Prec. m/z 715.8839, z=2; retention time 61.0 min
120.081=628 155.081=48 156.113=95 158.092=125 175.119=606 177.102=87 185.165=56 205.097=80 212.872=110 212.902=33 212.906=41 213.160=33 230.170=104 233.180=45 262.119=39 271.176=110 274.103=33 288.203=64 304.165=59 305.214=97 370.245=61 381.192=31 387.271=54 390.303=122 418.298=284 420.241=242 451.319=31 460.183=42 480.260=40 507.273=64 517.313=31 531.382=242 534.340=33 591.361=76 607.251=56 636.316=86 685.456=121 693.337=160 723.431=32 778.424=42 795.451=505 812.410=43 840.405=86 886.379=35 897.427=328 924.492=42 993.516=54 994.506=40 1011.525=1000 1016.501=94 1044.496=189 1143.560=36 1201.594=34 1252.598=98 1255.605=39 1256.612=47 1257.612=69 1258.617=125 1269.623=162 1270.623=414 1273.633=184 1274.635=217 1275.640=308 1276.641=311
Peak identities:
| m/z | ion |
|---|---|
| 175.119 | y1 |
| 288.203 | y2 |
| 387.271 | y3 |
| 534.340 | y4 |
| 591.361 | y5 |
| 795.451 | y7 |
| 924.492 | y8 |
| 1011.525 | y9 |
| 420.241 | b1 |
| 507.273 | b2 |
| 636.316 | b3 |
| 693.337 | b4 |
| 840.405 | b5 |
| 897.427 | b6 |
| 1044.496 | b7 |
| 1143.560 | b8 |
| 158.092 | y1-NH3 |
| 271.176 | y2-NH3 |
| 370.245 | y3-NH3 |
| 517.313 | y4-NH3 |
| 778.424 | y7-NH3 |
| 993.516 | y9-H2O |
| 994.506 | y9-NH3 |
| 812.410 | a5 |
| 1016.501 | a7 |
| 177.102 | int GF-CO |
| 185.165 | int VL-CO |
| 205.097 | int GF |
| 213.160 | int VL |
| 262.119 | int GFG |
| 274.103 | int SEG |
| 304.165 | int GFV |
| 120.081 | immonium F |
| 305.214 | tag ion |
Sequence: [TMTpro]-DSEGFGFVLR (0.99)
Bonds covered: 9 of 9; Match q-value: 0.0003; Protein: SH3 and multiple ankyrin repeat domains protein 1 (Shank1, Q9WV48)

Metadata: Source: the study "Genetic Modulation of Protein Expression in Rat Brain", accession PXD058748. The sample under study is from Rattus norvegicus. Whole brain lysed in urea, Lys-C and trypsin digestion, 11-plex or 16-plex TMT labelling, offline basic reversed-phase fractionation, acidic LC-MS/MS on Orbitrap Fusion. Sample details: material: whole brain. enzyme=trypsin. Measured on Orbitrap Fusion (HCD).